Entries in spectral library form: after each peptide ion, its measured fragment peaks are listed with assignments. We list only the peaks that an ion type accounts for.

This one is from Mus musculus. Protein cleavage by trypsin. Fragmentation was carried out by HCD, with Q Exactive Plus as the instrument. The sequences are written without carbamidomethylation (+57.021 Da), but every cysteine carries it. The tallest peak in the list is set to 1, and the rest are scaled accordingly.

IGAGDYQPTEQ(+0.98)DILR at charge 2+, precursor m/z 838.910
Masse 136.076 Int. 0.109 "immonium Y" / Masse 171.113 Int. 0.103 "b(2)" / Masse 175.119 Int. 0.065 "y(1)" / Masse 242.149 Int. 0.032 "b(3)" / Masse 244.092 Int. 0.113 "int(AGD)" /
Masse 288.203 Int. 0.031 "y(2)" / Masse 292.129 Int. 0.077 "int(YQ)" / Masse 301.114 Int. 0.095 "int(GAGD)" / Masse 396.188 Int. 0.077 "b(5)-H2O" / Masse 401.287 Int. 0.090 "y(3)" /
Masse 407.155 Int. 0.031 "int(DYQ)" / Masse 414.198 Int. 0.079 "b(5)" / Masse 464.177 Int. 0.082 "int(GDYQ)" / Masse 516.312 Int. 0.037 "y(4)" / Masse 549.266 Int. 0.047 "a(6)" /
Masse 577.260 Int. 0.032 "b(6)" / Masse 645.354 Int. 0.052 "y(5)" / Masse 687.307 Int. 0.034 "b(7)-H2O" / Masse 705.315 Int. 0.044 "b(7)" / Masse 875.443 Int. 0.038 "y(7)" /
Masse 954.489 Int. 0.036 "y(8)-H2O" / Masse 972.499 Int. 1.000 "y(8)" / Masse 1082.539 Int. 0.037 "y(9)-H2O" / Masse 1083.531 Int. 0.124 "y(9)-NH3" / Masse 1100.554 Int. 0.109 "y(9)" /
Masse 1263.618 Int. 0.132 "y(10)" / Masse 1435.655 Int. 0.040 "y(12)"
Confidence: firm, 99%